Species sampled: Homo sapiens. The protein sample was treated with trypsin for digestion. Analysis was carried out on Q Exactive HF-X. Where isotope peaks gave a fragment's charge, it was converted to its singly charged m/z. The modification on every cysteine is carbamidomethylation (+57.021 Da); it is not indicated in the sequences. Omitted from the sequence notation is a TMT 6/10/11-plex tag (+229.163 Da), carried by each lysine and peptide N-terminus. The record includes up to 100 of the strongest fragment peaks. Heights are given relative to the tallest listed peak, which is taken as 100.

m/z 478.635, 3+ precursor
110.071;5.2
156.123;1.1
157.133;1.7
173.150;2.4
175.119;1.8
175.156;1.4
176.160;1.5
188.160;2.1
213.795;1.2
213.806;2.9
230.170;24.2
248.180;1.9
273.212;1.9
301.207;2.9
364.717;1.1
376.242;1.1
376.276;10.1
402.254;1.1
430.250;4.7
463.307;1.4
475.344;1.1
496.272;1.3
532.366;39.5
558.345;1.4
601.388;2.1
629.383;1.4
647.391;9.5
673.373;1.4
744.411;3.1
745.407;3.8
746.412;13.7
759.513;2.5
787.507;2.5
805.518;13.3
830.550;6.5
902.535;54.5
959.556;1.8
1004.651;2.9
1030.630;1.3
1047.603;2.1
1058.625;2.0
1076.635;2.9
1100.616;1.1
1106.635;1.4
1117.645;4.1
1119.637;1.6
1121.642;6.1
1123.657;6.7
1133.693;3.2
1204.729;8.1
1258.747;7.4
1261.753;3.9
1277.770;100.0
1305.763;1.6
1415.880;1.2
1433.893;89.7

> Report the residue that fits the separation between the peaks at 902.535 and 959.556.
The match is glycine (G): gap 57.021, residue mass 57.021.

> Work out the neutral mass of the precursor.
Computed: 1432.883 Da. Method: (m/z − 1.00728) × 3.

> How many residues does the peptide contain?
Its length is 7 residues.

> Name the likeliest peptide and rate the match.
AEKDGVK
Match probability: 99%
Other contenders: none

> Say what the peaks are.
376.276 -> y1 | 475.344 -> y2 | 532.366 -> y3 | 647.391 -> y4 | 1004.651 -> y5 | 1133.693 -> y6 | 301.207 -> b1 | 430.250 -> b2 | 787.507 -> b3 | 902.535 -> b4 | 959.556 -> b5 | 1058.625 -> b6 | 629.383 -> y4-H2O | 558.345 -> y6-H2O 2+ | 273.212 -> a1 | 402.254 -> a2 | 759.513 -> a3 | 1030.630 -> a6 | 1433.893 -> prec | 230.170 -> intact tag

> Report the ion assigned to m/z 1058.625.
m/z 1058.625 is assigned as b6, that is, the first 6 residues (AEKDGV), charge 1+.